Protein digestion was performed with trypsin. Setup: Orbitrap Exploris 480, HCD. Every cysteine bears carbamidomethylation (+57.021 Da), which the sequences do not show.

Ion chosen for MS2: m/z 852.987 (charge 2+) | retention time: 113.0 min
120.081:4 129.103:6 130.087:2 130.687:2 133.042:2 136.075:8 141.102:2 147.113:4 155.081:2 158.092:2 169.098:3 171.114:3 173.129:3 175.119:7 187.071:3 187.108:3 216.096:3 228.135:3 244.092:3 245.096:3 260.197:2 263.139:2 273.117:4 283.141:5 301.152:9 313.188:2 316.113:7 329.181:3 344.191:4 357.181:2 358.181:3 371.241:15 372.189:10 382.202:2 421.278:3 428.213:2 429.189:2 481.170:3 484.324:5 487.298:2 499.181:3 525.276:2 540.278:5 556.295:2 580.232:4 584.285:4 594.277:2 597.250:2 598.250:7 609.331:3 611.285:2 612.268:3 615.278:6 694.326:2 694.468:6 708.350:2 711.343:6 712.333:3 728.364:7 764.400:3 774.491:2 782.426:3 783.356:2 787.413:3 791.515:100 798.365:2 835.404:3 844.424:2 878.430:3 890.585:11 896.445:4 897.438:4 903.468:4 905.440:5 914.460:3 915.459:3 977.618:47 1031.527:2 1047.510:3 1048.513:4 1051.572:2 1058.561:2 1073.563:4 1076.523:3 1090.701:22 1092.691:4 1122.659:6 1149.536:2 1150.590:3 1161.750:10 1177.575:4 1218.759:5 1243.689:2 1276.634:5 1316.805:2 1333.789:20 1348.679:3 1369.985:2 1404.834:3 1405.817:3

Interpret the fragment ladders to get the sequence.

The precursor, m/z 852.987 with charge state 2+, has neutral mass 1703.959 Da.

y-ion series, C-terminus onward, starting at 19.018 (water plus a proton):
y1 175.119: +156.101 = R
y3 371.241: +196.122 = a mass that would fit P + V
y4 484.324: +113.083 = L/I
y6 694.468: +210.144 = a mass that would fit L/I + P
y7 791.515: +97.047 = P
y8 890.585: +99.070 = V
y9 977.618: +87.033 = S
y10 1090.701: +113.083 = L/I
y11 1161.750: +71.049 = A
y12 1218.759: +57.009 = G
y13 1333.789: +115.030 = a gap consistent with D
y14 1404.834: +71.045 = A
The gap from the last y ion to the whole peptide (MH+) is 300.13, which corresponds to a mass that would fit H + Y, or N + W

The b ladder begins at 1.007 (a proton) and is read from the N-terminus:
b2 187.108: +186.101 = a mass that would fit S + V
b3 301.152: +114.044 = N
b4 372.189: +71.037 = A
b 615.278: +243.089 = a mass that would fit D + Q, or E + N, or G + W
b 728.364: +113.086 = L/I
b 914.460: +186.096 = a mass that would fit W, or S + V

These singly charged ions give only part of the sequence: [gap 186.101]NA[gap 115.030]GALSVP[gap 210.144]L[gap 196.122]R. Any L could be I.

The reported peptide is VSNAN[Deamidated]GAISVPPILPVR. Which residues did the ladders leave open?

186.101 = VS (calculated 186.100)
115.030 = N[Deamidated] (calculated 115.027)
210.144 = PI (calculated 210.137)
196.122 = PV (calculated 196.121)
Total: 1703.957 Da calculated, 1703.959 Da from the precursor.

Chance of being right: 99%
Annotation: y1 = 175.119; y3 = 371.241; y4 = 484.324; y6 = 694.468; y7 = 791.515; y8 = 890.585; y9 = 977.618; y10 = 1090.701; y11 = 1161.750; y12 = 1218.759; y13 = 1333.789; y14 = 1404.834; b2 = 187.108; b3 = 301.152; b4 = 372.189; b7 = 615.278; b8 = 728.364; b10 = 914.460; y1-NH3 = 158.092; y7-NH3 = 774.491; b2-H2O = 169.098; b3-H2O = 283.141; b7-NH3 = 598.250; b9-NH3 = 798.365; b10-H2O = 896.445; b10-NH3 = 897.438; a4 = 344.191; internal-AN[Deamidated] = 187.071; internal-AN[Deamidated]G = 244.092; internal-GAIS = 329.181; internal-N[Deamidated]GAI = 357.181; b10 isotope = 915.459